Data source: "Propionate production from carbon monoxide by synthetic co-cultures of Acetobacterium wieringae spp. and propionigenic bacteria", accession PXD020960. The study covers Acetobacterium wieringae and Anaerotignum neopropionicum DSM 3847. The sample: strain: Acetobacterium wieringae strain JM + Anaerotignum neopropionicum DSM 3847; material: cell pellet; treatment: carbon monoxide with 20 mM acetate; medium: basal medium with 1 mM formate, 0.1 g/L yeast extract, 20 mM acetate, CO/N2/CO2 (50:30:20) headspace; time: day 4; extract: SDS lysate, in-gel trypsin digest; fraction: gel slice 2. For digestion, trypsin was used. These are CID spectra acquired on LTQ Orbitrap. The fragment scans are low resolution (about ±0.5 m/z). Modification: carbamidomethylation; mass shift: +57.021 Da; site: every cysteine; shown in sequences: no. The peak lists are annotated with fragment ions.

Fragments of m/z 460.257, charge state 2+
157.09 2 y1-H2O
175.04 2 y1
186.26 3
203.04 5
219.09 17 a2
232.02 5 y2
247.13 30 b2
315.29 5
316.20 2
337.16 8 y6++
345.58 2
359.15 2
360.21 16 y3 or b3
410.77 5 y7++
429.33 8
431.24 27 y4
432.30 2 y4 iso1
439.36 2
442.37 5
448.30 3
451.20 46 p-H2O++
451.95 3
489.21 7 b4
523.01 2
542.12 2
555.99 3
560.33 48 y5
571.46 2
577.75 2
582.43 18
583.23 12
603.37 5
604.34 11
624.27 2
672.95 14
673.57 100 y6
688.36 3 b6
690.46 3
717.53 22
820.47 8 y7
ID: VFLEAQGR (confidence 90%)
PTMs: none
Calculated monoisotopic mass: 918.4923 Da
Share of listed intensity explained: 70%
Measured neutral mass: 918.499 Da
Order not shown by the fragments: A5-Q6